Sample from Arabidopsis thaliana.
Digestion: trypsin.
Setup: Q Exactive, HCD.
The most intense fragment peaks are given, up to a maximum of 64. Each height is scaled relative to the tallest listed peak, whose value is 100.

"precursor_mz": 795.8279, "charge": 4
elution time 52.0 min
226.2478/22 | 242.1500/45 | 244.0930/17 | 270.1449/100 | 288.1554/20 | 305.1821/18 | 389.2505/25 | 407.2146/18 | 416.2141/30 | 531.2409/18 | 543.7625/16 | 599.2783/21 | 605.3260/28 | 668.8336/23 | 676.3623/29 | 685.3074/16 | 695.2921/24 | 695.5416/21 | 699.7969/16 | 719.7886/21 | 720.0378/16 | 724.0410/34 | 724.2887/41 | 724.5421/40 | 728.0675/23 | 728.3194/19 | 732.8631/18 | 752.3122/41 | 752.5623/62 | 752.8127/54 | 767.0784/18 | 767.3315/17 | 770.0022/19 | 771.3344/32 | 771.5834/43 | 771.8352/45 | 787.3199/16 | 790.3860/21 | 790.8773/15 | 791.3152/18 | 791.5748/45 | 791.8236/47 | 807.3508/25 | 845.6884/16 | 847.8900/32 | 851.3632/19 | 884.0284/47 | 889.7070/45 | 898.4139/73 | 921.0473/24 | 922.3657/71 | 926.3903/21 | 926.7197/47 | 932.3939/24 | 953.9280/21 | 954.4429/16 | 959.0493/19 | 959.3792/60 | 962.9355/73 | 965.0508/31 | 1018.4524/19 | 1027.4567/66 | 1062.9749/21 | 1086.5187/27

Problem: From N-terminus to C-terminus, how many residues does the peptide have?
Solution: A total of 28 residues.

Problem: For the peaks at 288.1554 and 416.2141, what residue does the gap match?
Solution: Difference 128.0587, in line with glutamine (Q) (residue mass 128.0586).

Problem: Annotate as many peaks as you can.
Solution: y3 = 389.2505 | y5 = 605.3260 | y6 = 676.3623 | y7 2+ = 407.2146 | y10 = 1086.5187 | y10 2+ = 543.7625 | y12 2+ = 668.8336 | y13 2+ = 732.8631 | y15 2+ = 847.8900 | y16 2+ = 898.4139 | y16 3+ = 599.2783 | y17 2+ = 962.9355 | y18 2+ = 1027.4567 | y18 3+ = 685.3074 | y19 2+ = 1062.9749 | y22 3+ = 845.6884 | y23 3+ = 884.0284 | y24 3+ = 922.3657 | y25 3+ = 965.0508 | y25 4+ = 724.0410 | y26 4+ = 752.3122 | b3 = 288.1554 | b4 = 416.2141 | b5 = 531.2409 | y17-H2O 2+ = 953.9280 | y18-H2O 2+ = 1018.4524 | b3-H2O = 270.1449 | precursor-H3PO4 4+ = 771.3344 | precursor-NH3 4+ = 791.5748 | int IQ = 242.1500 | int QD = 244.0930 | y25 4+ isotope = 724.2887 | y25 4+ 2nd isotope = 724.5421 | y26 4+ isotope = 752.5623 | y26 4+ 2nd isotope = 752.8127 | precursor-H3PO4 4+ isotope = 771.5834 | precursor-H3PO4 4+ 2nd isotope = 771.8352 | precursor-NH3 4+ isotope = 791.8236

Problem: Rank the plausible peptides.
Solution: SSIQDDES(+79.97)NAEETDDQHLASDHATDITR 98%